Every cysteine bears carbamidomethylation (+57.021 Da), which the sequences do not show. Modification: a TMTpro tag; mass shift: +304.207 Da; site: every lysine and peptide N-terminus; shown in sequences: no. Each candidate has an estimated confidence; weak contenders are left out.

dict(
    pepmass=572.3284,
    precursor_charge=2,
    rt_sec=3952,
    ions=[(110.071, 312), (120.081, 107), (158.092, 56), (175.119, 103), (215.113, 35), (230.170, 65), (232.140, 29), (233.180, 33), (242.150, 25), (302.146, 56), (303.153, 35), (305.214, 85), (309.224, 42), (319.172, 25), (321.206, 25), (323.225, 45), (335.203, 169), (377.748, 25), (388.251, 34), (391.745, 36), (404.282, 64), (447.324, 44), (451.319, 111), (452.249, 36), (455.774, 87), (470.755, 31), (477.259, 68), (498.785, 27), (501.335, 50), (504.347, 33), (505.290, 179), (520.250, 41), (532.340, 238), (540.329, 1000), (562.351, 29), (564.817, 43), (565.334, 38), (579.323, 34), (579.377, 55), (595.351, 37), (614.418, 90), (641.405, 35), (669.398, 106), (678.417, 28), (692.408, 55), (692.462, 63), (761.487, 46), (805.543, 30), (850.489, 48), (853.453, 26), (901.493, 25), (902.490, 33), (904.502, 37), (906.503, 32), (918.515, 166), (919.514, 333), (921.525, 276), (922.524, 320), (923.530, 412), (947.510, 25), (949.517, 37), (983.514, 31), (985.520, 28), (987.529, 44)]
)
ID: M(+15.99)LLFSGR
ID confidence: fairly confident
Modified residues: oxidation on M1
Formula: C45[13C]7H87N11[15N]2O13S
Bonds covered: 6 of 6
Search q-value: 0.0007
From protein: Matrix metalloproteinase-9 (MMP9, P14780)
Residues: 624-630
Organism: Homo sapiens
Observed mass: 1142.642 Da
Residues whose order the peaks leave open: none
Annotated peaks: 175.119 is y1; 232.140 is y2; 319.172 is y3; 579.323 is y5; 692.408 is y6; 452.249 is b1; 565.334 is b2; 678.417 is b3; 158.092 is y1-NH3; 215.113 is y2-NH3; 302.146 is y3-NH3; 501.335 is b2-CH4SO; 614.418 is b3-CH4SO; 761.487 is b4-CH4SO; 540.329 is precursor-CH4SO 2+; 120.081 is immonium F; 305.214 is intact tag

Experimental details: Origin (species): Homo sapiens. Proteolysis: trypsin. Instrument: Orbitrap Exploris 480, HCD.